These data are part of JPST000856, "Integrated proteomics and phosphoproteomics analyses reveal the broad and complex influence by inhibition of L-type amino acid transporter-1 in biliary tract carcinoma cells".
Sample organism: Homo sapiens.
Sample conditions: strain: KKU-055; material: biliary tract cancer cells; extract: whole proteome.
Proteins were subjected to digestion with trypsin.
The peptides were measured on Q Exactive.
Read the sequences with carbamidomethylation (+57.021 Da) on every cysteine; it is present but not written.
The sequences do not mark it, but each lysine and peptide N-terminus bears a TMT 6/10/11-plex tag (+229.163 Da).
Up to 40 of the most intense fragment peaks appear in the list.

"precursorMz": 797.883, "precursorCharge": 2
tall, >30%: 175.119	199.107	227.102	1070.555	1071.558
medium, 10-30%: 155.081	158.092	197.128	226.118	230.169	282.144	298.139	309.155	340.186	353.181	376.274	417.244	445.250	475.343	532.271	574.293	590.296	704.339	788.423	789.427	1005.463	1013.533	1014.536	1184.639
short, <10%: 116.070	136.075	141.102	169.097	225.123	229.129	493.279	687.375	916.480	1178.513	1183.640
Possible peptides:
* GSTDNLMDDIER (prob. 0.90)
Elemental formula: C61[13C]4H108N17[15N]O26S | Calculated mass: 1593.7507 Da | Intensity explained: 25% | From protein: T-complex protein 1 subunit theta (CCT8, P50990) | Protein's organism: Homo sapiens | Neutral mass: 1593.751 Da | Residues the ladder does not order: G1-D4, L6-D8, I10-E11
Peak labels:
* 175.119 = y1
* 590.296 = b4
* 230.169 = cleaved tag
* 417.244 = y3
* 1005.463 = y8
* 532.271 = y4
* 704.339 = b5
* 158.092 = y1-NH3
* 1178.513 = b9